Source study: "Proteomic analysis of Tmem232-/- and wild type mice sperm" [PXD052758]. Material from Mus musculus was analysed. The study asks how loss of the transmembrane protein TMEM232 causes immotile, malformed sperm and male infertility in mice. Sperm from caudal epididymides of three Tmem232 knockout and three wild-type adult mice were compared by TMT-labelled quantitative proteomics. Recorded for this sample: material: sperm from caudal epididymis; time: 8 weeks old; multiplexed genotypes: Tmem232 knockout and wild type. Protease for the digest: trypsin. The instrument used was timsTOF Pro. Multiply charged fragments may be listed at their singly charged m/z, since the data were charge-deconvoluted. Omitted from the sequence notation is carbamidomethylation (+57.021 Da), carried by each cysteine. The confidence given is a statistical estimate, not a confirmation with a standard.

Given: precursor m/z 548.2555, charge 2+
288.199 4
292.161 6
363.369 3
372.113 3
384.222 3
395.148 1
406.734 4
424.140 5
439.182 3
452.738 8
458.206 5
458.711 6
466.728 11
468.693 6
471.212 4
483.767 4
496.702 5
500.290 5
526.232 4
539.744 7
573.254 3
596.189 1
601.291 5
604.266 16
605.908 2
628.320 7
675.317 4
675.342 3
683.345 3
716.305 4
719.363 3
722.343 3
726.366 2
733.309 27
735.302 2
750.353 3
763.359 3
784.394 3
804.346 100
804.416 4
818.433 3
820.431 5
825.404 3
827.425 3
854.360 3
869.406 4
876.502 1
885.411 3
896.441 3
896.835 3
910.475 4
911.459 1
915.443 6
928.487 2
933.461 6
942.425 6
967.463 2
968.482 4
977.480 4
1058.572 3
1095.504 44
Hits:
- YKAEDEGQR | highly likely, 95%
PTMs: none | Chemical formula: C45H70N14O18 | Calculated mass: 1094.4993 Da | Mass error: -2.6 ppm | Explained intensity: 54% | Cleavages seen: 4 of 8 | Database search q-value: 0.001 | Measured neutral mass: 1094.496 Da | Residues the ladder does not order: D5-R9
Peak labels: b2 (292.161), y8-NH3++ (458.206), y8-NH3++ M+1 (458.711), y8++ (466.728), parent-NH3++ (539.744), y5 (604.266), y6 (733.309), y7 (804.346), parent (1095.504)